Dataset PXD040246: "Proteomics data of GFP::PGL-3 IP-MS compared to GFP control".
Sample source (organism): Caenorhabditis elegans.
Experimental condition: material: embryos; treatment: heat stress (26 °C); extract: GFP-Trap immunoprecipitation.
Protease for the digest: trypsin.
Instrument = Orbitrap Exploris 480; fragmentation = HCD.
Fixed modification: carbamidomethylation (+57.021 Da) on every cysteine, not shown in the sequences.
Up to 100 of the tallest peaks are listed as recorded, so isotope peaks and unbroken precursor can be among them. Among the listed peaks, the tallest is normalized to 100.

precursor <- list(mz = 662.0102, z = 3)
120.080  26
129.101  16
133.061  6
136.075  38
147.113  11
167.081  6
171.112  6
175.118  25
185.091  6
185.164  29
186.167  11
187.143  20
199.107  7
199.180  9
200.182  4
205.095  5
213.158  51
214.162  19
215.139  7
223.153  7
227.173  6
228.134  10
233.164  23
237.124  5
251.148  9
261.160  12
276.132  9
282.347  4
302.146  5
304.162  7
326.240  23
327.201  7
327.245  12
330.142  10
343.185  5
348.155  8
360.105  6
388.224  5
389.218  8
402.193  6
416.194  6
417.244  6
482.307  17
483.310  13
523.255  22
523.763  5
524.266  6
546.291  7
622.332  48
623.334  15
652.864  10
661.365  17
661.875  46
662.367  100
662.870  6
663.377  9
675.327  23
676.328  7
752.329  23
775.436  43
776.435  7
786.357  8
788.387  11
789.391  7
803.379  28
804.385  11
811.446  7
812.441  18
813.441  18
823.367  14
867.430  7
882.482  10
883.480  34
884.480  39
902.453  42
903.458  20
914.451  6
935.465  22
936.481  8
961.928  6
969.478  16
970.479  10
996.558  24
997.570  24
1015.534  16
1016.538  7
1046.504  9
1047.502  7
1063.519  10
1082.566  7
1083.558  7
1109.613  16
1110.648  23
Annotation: 136.08 -> imm(Y), 175.12 -> y1, 223.15 -> a2, 251.15 -> b2, 304.16 -> y2, 330.14 -> int PSY-H2O, 348.16 -> int PSY, 402.19 -> y6^2, 417.24 -> y3, 523.26 -> b5, 546.29 -> y4, 622.33 -> b6, 623.33 -> b6 isotope, 675.33 -> y5, 676.33 -> y5 isotope, 786.36 -> y6-NH3, 788.39 -> b8-H2O, 789.39 -> b8-H2O isotope, 803.38 -> y6, 804.39 -> y6 isotope, 867.43 -> y15^2, 902.45 -> y7, 903.46 -> y7 isotope, 969.48 -> b9, 970.48 -> b9 isotope, 1015.53 -> y8, 1016.54 -> y8 isotope, 1082.57 -> b10
Peptide call: HITNGVPSYIVQEELER [0.99]
Chemical formula: C87H138N24O29
Precursor mass error: +1.3 ppm
Explained intensity: 30%
Cleavages seen: 11 of 16
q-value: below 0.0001
Protein's organism: Caenorhabditis elegans
Observed mass: 1983.009 Da
Residues whose order the peaks leave open: H1-I2, T3-G5, P7-Y9